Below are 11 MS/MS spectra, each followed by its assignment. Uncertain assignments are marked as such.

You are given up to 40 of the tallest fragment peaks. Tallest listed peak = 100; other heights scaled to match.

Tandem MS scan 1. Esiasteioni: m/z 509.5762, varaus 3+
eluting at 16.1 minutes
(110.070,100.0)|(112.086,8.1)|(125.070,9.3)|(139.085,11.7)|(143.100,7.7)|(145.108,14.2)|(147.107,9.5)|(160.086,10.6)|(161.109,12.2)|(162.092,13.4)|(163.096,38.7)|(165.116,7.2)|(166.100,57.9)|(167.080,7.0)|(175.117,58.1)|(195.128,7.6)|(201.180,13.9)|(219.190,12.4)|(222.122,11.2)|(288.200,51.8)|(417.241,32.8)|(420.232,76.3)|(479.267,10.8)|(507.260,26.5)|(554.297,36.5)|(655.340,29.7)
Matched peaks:
m/z 110.070: immonium H
m/z 420.232: b1
m/z 175.117: y1
m/z 288.200: y2
m/z 554.297: y4
m/z 417.241: y3
m/z 655.340: y5
m/z 507.260: b2
m/z 479.267: a2
m/z 112.086: immonium R-NH3
What it could be:
1. [iTRAQ8plex]-DSTS[Phospho]PTHELR, 0.75
2. [iTRAQ8plex]-DST[Phospho]SPTHELR, 0.20
Too few site-determining ions to place the modification firmly.

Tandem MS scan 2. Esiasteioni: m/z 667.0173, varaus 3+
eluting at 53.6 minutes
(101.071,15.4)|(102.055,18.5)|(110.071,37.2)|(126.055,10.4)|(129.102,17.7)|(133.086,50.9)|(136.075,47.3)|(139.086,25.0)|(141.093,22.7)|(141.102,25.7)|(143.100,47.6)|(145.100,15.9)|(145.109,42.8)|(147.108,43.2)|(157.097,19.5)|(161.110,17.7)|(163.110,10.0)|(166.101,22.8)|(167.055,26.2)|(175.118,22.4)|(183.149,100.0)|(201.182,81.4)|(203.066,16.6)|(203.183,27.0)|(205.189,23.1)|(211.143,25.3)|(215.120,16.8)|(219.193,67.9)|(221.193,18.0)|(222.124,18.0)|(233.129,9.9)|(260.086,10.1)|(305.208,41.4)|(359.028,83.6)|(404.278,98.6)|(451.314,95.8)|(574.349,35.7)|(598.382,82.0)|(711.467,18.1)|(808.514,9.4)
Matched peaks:
m/z 404.278: b1
m/z 451.314: y1
m/z 598.382: y2
m/z 136.075: immonium Y
m/z 305.208: cleaved tag
m/z 574.349: b3-H3PO4
m/z 711.467: y3
m/z 260.086: internal GDS
m/z 808.514: y4
What it could be:
1. [iTRAQ8plex]-VTS[Phospho]PYGDSPIFK[iTRAQ8plex], 0.75
2. [iTRAQ8plex]-VTSPYGDS[Phospho]PIFK[iTRAQ8plex], 0.10
3. [iTRAQ8plex]-VTSPY[Phospho]GDSPIFK[iTRAQ8plex], 0.05
4. [iTRAQ8plex]-VT[Phospho]SPYGDSPIFK[iTRAQ8plex], 0.05
Too few site-determining ions to place the modification firmly.

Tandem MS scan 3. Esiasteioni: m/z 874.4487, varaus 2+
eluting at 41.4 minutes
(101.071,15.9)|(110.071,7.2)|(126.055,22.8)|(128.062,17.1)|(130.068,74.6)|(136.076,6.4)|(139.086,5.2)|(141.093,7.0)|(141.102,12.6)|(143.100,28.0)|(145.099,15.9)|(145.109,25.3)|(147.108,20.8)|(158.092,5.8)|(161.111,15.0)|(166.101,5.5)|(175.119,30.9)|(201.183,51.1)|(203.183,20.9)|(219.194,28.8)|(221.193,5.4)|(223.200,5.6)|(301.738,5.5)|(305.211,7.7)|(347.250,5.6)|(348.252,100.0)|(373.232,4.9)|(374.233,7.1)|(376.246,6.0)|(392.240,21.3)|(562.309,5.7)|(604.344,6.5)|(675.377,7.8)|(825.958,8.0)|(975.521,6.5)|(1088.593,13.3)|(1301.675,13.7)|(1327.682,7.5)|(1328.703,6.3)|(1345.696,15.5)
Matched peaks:
m/z 175.119: y1
m/z 392.240: b1
m/z 1088.593: y11
m/z 675.377: y7
m/z 305.211: cleaved tag
m/z 604.344: y6
m/z 975.521: y10
m/z 158.092: y1-NH3
m/z 562.309: b3-H3PO4
What it could be:
1. [iTRAQ8plex]-STS[Phospho]ISNVAGASLTR, 0.65
2. [iTRAQ8plex]-ST[Phospho]SISNVAGASLTR, 0.15
3. [iTRAQ8plex]-S[Phospho]TSISNVAGASLTR, 0.10
Too few site-determining ions to place the modification firmly.

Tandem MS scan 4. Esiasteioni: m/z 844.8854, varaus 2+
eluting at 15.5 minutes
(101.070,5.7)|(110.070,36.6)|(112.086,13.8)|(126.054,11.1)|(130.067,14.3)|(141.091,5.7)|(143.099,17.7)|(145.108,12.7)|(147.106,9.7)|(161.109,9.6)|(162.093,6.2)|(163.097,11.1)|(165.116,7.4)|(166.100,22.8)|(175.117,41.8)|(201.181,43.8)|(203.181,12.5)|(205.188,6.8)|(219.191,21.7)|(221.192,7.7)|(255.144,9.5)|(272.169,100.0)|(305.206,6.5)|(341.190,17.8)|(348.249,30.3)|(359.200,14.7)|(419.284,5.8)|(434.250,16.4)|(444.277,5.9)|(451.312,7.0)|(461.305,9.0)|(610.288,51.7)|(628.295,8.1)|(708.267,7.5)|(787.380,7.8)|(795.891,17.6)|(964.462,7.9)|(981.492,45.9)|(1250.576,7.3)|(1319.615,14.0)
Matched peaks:
m/z 272.169: y2
m/z 610.288: y6-H3PO4
m/z 981.492: b7
m/z 175.117: y1
m/z 341.190: y3-H3PO4
m/z 795.891: p-H3PO4(2+)
m/z 1319.615: b11-H3PO4
m/z 112.086: immonium R-NH3
m/z 255.144: y2-NH3
m/z 461.305: b1
m/z 964.462: b7-NH3
m/z 708.267: y6
m/z 1250.576: b10
What it could be:
1. [iTRAQ8plex]-RGSFGGDGPDS[Phospho]PR, 0.90
Modified residues: an iTRAQ 8-plex tag on the N-terminus and phosphorylation on S11; Error: -3.5 ppm; Bond coverage: 5 of 12

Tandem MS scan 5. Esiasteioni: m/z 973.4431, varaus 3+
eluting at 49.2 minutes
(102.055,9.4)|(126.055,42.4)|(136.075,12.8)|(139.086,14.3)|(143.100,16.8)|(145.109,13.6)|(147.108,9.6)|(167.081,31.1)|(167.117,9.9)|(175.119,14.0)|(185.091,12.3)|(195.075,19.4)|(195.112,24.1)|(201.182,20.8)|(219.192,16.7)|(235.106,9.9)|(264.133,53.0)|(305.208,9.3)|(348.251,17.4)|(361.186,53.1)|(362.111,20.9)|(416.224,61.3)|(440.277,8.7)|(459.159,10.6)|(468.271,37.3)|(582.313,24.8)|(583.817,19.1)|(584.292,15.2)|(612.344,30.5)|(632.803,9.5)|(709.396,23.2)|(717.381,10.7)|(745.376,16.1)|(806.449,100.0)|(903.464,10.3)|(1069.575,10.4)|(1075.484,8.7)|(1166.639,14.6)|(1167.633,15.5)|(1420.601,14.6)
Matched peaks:
m/z 806.449: y8
m/z 416.224: y4
m/z 468.271: b1
m/z 167.081: internal SP-H2O
m/z 612.344: y6
m/z 582.313: b2
m/z 195.112: internal PP
m/z 709.396: y7
m/z 362.111: internal PPS[Phospho]
m/z 583.817: y12-H3PO4(2+)
m/z 745.376: b3
m/z 1167.633: y12-H3PO4 M+1
m/z 584.292: y11(2+)
m/z 1166.639: y12-H3PO4
m/z 1420.601: b9
m/z 175.119: y1
m/z 136.075: immonium Y
m/z 185.091: internal SP
m/z 717.381: a3
m/z 459.159: internal PPPS[Phospho]
m/z 1069.575: y11-H3PO4
m/z 235.106: internal FS
m/z 167.117: internal PP-CO
m/z 632.803: y12(2+)
m/z 102.055: immonium E
m/z 305.208: cleaved tag
m/z 440.277: a1
m/z 1075.484: b6
What it could be:
1. [iTRAQ8plex]-YNYNDTETDFSPPPS[Phospho]PPPVPSGR, 0.99
Modified residues: an iTRAQ 8-plex tag on the N-terminus and phosphorylation on S15; Error: -1.4 ppm; Bond coverage: 12 of 22

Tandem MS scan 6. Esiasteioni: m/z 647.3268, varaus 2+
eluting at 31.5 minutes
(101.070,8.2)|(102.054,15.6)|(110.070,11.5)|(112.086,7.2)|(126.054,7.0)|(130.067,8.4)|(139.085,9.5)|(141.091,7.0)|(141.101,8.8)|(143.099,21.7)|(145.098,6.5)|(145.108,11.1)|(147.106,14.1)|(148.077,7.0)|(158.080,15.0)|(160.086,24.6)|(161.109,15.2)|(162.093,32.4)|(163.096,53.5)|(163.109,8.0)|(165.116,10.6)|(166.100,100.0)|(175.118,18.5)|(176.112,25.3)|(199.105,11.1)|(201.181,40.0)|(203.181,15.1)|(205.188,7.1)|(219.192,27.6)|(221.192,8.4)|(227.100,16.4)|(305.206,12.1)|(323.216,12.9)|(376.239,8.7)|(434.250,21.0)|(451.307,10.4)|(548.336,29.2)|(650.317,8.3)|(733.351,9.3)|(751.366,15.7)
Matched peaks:
m/z 434.250: b1
m/z 751.366: b4
m/z 102.054: immonium E
m/z 650.317: b3
What it could be:
1. [iTRAQ8plex]-ESETPEANL, 0.90
Modified residues: an iTRAQ 8-plex tag on the N-terminus; Error: -1.0 ppm; Bond coverage: 3 of 8

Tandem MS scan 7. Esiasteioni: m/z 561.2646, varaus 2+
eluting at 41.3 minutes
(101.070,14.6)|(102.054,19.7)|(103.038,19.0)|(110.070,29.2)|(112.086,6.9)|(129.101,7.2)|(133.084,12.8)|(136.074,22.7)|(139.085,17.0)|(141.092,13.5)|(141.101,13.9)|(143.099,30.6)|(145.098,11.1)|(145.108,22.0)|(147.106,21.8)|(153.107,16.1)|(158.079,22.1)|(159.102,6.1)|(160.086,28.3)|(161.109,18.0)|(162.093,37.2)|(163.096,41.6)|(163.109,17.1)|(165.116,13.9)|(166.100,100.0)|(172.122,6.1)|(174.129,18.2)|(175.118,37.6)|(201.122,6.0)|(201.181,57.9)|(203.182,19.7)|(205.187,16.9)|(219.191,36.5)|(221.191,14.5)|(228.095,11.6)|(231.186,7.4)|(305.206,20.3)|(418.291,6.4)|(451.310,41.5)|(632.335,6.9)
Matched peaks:
m/z 175.118: y1
m/z 101.070: immonium Q
m/z 228.095: b2
m/z 112.086: immonium R-NH3
m/z 632.335: y5
What it could be:
1. [Acetyl]-ANFDDTLQR, 0.90
Modified residues: acetylation on the N-terminus; Error: -0.2 ppm; Bond coverage: 3 of 8

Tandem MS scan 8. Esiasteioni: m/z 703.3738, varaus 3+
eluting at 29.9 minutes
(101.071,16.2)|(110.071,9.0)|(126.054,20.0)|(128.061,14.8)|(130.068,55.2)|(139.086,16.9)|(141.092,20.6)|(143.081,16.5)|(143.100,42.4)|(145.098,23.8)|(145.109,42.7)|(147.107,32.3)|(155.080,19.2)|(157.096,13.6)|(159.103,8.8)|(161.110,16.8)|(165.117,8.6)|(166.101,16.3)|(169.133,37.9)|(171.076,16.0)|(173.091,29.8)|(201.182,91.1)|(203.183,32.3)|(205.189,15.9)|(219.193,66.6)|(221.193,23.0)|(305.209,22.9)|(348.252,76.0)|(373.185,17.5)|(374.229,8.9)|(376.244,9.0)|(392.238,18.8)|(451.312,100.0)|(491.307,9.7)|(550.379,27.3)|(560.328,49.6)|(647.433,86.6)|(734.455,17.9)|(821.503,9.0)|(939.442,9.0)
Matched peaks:
m/z 451.312: y1
m/z 647.433: y3
m/z 560.328: b3-H3PO4
m/z 550.379: y2
m/z 305.209: cleaved tag
m/z 392.238: b1
m/z 734.455: y4
m/z 491.307: b2
m/z 821.503: y5
m/z 939.442: b6-H2O
What it could be:
1. [iTRAQ8plex]-SVS[Phospho]PTTAATSSSPVK[iTRAQ8plex], 0.98
Modified residues: an iTRAQ 8-plex tag on the N-terminus, phosphorylation on S3 and an iTRAQ 8-plex tag on K15; Error: -1.3 ppm; Bond coverage: 7 of 14

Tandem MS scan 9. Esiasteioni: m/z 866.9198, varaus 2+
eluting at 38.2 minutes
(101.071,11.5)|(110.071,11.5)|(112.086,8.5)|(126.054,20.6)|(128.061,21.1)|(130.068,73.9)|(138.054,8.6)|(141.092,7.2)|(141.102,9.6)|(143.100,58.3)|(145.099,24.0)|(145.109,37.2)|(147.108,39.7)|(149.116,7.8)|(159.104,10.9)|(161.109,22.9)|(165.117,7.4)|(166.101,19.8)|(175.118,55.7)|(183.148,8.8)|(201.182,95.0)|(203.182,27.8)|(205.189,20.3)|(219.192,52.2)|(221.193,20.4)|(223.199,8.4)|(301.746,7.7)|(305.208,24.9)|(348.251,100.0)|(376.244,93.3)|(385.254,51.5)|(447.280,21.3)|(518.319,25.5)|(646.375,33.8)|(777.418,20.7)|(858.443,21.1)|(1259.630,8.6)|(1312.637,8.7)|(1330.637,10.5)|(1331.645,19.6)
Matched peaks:
m/z 348.251: a1
m/z 376.244: b1
m/z 175.118: y1
m/z 385.254: y3
m/z 646.375: b4
m/z 518.319: b3
m/z 305.208: cleaved tag
m/z 447.280: b2
m/z 858.443: y8-H3PO4
m/z 777.418: b5
m/z 101.071: immonium Q
m/z 1259.630: y12-H3PO4
m/z 112.086: immonium R-NH3
What it could be:
1. [iTRAQ8plex]-AAAQMPGYSS[Phospho]PIR, 0.85
2. [iTRAQ8plex]-AAAQMPGYS[Phospho]SPIR, 0.15
Too few site-determining ions to place the modification firmly.
Modified residues: an iTRAQ 8-plex tag on the N-terminus and phosphorylation on S10; Error: -4.1 ppm; Bond coverage: 7 of 12

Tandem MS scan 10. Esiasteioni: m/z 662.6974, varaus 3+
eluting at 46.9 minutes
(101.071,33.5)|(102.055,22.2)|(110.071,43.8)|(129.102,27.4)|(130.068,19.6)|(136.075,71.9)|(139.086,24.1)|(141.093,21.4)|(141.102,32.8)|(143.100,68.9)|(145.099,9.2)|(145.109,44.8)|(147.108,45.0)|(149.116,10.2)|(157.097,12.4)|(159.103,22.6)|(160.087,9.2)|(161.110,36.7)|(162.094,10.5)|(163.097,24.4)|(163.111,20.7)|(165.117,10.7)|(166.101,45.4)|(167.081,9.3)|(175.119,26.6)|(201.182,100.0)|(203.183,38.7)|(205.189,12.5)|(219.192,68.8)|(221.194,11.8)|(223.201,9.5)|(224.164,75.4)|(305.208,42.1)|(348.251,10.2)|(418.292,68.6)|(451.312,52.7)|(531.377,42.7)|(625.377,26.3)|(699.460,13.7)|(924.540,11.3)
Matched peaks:
m/z 418.292: b1
m/z 451.312: y1
m/z 531.377: b2
m/z 305.208: cleaved tag
m/z 625.377: y3
m/z 699.460: b4
What it could be:
1. [iTRAQ8plex]-LLPAPDS[Phospho]PSVSSK[iTRAQ8plex], 0.75
2. [iTRAQ8plex]-LLPAPDSPS[Phospho]VSSK[iTRAQ8plex], 0.10
Too few site-determining ions to place the modification firmly.

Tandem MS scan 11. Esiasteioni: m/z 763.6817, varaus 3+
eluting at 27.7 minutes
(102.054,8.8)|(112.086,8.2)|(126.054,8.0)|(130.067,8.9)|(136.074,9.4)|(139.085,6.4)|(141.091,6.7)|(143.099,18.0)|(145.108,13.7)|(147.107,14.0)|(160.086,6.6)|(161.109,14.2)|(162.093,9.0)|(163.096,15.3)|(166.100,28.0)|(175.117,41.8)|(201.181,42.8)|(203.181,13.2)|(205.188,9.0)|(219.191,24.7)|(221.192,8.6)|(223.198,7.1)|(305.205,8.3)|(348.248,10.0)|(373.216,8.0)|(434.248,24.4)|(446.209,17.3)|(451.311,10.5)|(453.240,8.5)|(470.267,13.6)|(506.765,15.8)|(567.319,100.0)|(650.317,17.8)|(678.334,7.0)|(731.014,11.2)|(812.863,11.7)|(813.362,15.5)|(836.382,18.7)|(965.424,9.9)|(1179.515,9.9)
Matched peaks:
m/z 567.319: y5
m/z 175.117: y1
m/z 434.248: b1
m/z 836.382: b5
m/z 650.317: b3
m/z 506.765: y9-H3PO4(2+)
m/z 813.362: b12-H3PO4(2+) M+1
m/z 470.267: y4
m/z 812.863: b12-H3PO4(2+)
m/z 731.014: p-H3PO4(3+)
m/z 1179.515: b8
m/z 965.424: b6
m/z 136.074: immonium Y
m/z 102.054: immonium E
m/z 453.240: y4-NH3
m/z 112.086: immonium R-NH3
m/z 373.216: y3
m/z 678.334: y12-H3PO4(2+)
What it could be:
1. [iTRAQ8plex]-ETDADEVDGRYS[Phospho]PPPTR, 0.99
Modified residues: an iTRAQ 8-plex tag on the N-terminus and phosphorylation on S12; Error: -1.4 ppm; Bond coverage: 9 of 16

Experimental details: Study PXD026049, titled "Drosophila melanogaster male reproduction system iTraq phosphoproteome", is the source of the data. Sample source (organism): Drosophila melanogaster. The study asks how Wolbachia (wMel) infection changes the phosphoproteome of the male reproductive system of Drosophila melanogaster, in relation to spermatogenesis. Male reproductive systems from Wolbachia-infected flies and uninfected (Wolbachia-free) flies were compared in three biological replicates each using iTRAQ labelling and phosphopeptide enrichment. The sample: material: male reproductive system (testis, accessory gland, ejaculatory duct, ejaculatory bulb); extract: TiO2 phosphopeptide enrichment; mixed conditions: Wolbachia wMel-infected and uninfected males, 3 replicates each. Enzyme used for proteolysis: trypsin. Acquisition details: instrument Q Exactive HF, fragmentation HCD.